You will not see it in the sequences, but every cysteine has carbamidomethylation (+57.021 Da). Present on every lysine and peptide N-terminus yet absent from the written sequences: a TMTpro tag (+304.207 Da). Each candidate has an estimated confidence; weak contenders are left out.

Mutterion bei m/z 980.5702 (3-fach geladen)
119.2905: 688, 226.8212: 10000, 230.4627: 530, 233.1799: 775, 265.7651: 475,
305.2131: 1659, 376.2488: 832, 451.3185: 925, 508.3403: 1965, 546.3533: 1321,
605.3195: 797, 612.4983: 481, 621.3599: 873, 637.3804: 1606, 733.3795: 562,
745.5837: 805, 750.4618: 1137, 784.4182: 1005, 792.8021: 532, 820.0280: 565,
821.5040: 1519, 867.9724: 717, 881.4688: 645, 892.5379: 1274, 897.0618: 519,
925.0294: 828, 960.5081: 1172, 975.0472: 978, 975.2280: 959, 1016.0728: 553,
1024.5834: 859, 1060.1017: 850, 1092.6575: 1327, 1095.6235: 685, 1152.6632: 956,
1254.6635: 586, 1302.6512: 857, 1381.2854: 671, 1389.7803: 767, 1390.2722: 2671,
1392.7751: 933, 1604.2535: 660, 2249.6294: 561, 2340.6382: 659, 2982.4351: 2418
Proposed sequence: GNEQQVNLDKLTVAALEGK
Posterior probability: 0.99
Mods: only the fixed ones | Precursor mass error: -0.7 ppm | Share of listed intensity explained: 37% | Precursor neutral mass: 2938.689 Da | Order taken from the database: G1-E3, Q5-V6, N7-D9
Marked peaks:
- 305.21: cleaved tag
- 451.32: y1
- 508.34: y2
- 605.32: b3
- 637.38: y3
- 733.38: b4
- 750.46: y4
- 821.50: y5
- 867.97: b10^2
- 892.54: y6
- 960.51: b6
- 975.05: b12^2
- 1016.07: b13-NH3^2
- 1024.58: b13^2
- 1060.10: b14^2
- 1092.66: y8
- 1095.62: b15^2
- 1302.65: b9

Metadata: Proteins were cut into peptides with trypsin. The instrument used was Orbitrap Fusion Lumos.